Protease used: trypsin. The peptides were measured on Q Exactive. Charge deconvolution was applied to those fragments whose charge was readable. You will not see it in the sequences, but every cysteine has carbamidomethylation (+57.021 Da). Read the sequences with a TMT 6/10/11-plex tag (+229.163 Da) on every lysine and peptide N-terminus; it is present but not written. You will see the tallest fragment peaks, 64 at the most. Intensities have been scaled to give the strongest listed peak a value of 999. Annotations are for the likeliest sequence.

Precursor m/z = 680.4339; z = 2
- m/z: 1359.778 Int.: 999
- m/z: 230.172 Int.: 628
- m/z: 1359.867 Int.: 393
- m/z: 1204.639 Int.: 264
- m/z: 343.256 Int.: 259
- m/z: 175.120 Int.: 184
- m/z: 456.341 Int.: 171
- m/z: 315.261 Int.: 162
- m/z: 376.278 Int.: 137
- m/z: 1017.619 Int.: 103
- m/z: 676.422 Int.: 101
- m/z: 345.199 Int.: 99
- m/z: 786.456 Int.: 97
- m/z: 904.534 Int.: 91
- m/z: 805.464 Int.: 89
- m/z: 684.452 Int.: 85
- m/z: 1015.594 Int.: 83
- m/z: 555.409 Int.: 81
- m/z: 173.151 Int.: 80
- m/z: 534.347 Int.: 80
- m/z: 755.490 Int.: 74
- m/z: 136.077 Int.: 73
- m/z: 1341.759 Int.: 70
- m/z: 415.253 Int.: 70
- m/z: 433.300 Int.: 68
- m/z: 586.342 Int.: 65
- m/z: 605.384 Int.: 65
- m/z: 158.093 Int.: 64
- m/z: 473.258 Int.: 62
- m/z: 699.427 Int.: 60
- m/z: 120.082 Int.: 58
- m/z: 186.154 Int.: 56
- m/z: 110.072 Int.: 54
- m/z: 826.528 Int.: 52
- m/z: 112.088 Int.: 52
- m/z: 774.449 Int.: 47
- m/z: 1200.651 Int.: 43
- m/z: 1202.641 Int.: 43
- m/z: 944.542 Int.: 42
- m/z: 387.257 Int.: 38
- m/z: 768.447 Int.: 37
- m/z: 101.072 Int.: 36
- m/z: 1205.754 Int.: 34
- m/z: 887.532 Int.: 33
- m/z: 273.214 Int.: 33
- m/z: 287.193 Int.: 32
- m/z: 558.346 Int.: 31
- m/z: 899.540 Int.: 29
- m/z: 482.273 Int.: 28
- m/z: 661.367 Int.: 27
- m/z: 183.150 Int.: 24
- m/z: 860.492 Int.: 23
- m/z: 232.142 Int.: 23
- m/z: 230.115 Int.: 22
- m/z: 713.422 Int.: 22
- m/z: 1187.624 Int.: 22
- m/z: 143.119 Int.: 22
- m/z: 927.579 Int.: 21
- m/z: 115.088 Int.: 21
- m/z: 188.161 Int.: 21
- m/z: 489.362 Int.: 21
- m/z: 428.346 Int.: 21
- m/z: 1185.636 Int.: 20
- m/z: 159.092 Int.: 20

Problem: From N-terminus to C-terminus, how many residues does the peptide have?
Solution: Number of residues: 9.

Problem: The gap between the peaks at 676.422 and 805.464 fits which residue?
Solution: The gap amounts to 129.042; the matching residue is glutamate (E) at residue mass 129.043.

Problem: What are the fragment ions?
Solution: 376.278 [y1], 433.300 [y2], 534.347 [y3], 605.384 [y4], 676.422 [y5], 805.464 [y6], 904.534 [y7], 1017.619 [y8], 343.256 [b1], 456.341 [b2], 555.409 [b3], 684.452 [b4], 755.490 [b5], 826.528 [b6], 927.579 [b7], 315.261 [a1], 428.346 [a2], 1359.867 [prec], 230.115 [internal ATG], 230.172 [cleaved tag]

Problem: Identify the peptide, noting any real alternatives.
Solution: IIVEAATGK (confidence 99%)

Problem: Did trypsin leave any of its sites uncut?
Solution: Zero.